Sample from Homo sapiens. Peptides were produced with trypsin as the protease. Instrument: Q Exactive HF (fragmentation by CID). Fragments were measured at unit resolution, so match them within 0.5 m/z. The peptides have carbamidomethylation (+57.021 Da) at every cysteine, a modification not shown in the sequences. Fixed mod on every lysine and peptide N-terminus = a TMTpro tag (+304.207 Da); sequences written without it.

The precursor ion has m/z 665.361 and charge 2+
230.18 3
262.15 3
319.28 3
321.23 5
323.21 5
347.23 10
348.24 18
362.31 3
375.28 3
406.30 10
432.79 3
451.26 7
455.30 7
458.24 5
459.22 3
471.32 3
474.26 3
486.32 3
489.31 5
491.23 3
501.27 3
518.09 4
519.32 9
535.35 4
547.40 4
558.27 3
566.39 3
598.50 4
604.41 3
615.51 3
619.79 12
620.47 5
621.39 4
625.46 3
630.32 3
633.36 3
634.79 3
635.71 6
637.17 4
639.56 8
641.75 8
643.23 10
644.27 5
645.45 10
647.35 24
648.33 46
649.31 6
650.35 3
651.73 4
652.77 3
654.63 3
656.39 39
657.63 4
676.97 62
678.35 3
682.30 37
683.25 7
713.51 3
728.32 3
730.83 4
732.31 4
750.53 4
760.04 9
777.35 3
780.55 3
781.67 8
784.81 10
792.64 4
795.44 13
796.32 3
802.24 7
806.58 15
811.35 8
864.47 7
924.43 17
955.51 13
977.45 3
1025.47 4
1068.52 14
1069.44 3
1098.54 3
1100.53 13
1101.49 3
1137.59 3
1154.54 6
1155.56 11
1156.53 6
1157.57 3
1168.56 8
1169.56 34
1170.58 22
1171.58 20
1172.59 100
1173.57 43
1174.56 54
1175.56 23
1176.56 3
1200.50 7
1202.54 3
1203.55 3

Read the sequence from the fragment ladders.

At charge 2+, a precursor m/z of 665.361 gives a neutral mass of 1328.707 Da.

Reading the y ions from the C-terminus, with water plus a proton (19.018) as the start:
y2 262.15: +243.13 = a gap, perhaps D + Q, or E + N, or G + W, or R + S
y3 375.28: +113.13 = L/I
y5 682.30: +307.02 = a gap, perhaps C(+57.02) + F, or C(+57.02) + M(+15.99)
y6 811.35: +129.05 = E
y7 924.43: +113.08 = L/I
From the last y ion to the whole peptide (MH+): 405.28 = T with the terminal +304.21

The b ladder begins at 1.007 (a proton) and is read from the N-terminus:
b2 519.32: +518.31 = a gap, perhaps D + V, or L/I + T, after taking off the terminal +304.21
b3 648.33: +129.01 = E
b4 795.44: +147.11 = F
b5 955.51: +160.07 = C(+57.02)
b6 1068.52: +113.01 = L/I
b7 1155.56: +87.04 = S
Step from the last b ion to MH+ less water: 156.14 = R

It matches TLEFCLSR, which is 1328.708 Da by calculation. The masses do not tell L from I, so that choice is not read from the ladders.

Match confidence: near certain, 99%
Marked peaks: b3 648.33 | p-H2O(2+) 656.39 | y5 682.30 | y7 924.43 | b6 1068.52 | b5 955.51 | b4 795.44 | b7 1155.56 | b1 or y6(2+) 406.30 | b2 519.32 | y6 811.35 | y5 isotope 683.25 | b7 isotope 1156.53 | b3 isotope 649.31 | b6 isotope 1069.44 | b3-H2O 630.32 | b4 isotope 796.32 | y2 262.15 | a2 491.23 | b7-H2O 1137.59 | b4-H2O 777.35 | y3 375.28 | b2-H2O 501.27